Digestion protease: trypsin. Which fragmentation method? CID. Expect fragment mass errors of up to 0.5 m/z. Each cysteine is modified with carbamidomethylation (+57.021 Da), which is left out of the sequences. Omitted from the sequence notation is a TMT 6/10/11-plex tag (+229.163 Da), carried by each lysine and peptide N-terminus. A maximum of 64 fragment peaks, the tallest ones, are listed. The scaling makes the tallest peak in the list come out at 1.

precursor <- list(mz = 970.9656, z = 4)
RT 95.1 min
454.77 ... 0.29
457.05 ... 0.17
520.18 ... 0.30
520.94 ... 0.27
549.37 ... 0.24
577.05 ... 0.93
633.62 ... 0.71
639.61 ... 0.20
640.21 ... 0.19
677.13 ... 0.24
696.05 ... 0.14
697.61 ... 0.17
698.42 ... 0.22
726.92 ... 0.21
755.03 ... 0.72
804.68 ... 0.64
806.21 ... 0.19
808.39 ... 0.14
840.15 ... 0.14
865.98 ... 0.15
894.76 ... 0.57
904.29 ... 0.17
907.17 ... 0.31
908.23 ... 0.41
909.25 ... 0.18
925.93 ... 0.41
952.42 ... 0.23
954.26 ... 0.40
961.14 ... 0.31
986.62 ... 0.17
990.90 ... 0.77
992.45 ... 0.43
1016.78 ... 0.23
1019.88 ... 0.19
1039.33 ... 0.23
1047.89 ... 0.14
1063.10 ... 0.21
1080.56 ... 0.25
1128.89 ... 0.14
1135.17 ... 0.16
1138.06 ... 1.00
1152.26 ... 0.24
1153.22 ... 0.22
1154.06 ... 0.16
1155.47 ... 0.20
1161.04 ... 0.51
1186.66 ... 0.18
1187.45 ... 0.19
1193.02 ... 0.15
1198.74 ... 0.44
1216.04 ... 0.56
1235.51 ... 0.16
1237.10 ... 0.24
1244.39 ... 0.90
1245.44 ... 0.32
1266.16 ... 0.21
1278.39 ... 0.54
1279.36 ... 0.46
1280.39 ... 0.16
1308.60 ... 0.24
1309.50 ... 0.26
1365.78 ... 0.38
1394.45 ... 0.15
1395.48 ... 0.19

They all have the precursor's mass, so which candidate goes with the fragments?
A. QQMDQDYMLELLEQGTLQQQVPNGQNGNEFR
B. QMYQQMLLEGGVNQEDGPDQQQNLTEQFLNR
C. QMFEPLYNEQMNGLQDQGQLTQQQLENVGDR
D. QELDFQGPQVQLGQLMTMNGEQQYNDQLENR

QMYQQMLLEGGVNQEDGPDQQQNLTEQFLNR, candidate B. How many b and y ions does each candidate match? 3 for A, 18 for B, 1 for C and 4 for D.

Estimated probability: 99%
Peak annotations: 549.37 -> y4+, 677.13 -> y5+, 806.21 -> y6+, 907.17 -> y7+, 696.05 -> y11++, 865.98 -> y14++, 894.76 -> y15++, 952.42 -> y16++, 1016.78 -> y17++, 1080.56 -> y18++, 1187.45 -> y20++, 1216.04 -> y21++, 1244.39 -> y22++, 1308.60 -> y23++, 1047.89 -> b16++, 1237.10 -> b20-H2O++